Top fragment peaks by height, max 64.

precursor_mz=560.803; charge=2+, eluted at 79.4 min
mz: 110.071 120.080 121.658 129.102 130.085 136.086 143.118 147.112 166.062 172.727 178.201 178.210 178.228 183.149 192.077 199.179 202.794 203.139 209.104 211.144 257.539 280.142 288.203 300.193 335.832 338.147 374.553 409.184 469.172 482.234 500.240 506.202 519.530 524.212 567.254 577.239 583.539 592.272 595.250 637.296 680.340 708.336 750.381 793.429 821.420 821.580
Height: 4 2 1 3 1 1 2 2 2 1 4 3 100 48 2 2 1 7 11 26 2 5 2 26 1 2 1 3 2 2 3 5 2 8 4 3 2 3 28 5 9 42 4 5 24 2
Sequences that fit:
1. AHAEDALLPIA: high, 99%
Modifications: none | Molecular formula: C50H81N13O16 | Calculated mass: 1119.5924 Da | Bond coverage: 8 of 10 | Measured neutral mass: 1119.591 Da | Order not fixed by the main ion series: A1-H2, I10-A11
Fragment assignments:
ion	m/z
imm(H)	110.071
y2	203.139
b2	209.104
b3	280.142
y3	300.193
internal HAE	338.147
b4	409.184
b5-H2O	506.202
b5	524.212
a6	567.254
b6-H2O	577.239
b6	595.250
a7	680.340
b7	708.336
b8	821.420

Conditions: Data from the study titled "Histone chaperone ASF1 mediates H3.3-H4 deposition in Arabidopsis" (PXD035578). Sample organism: Arabidopsis thaliana. Recorded for this sample: strain: Col-0; method: IP-MS, 140 min gradient, Orbitrap. The proteins had been digested by trypsin. Precursor fragmentation: HCD.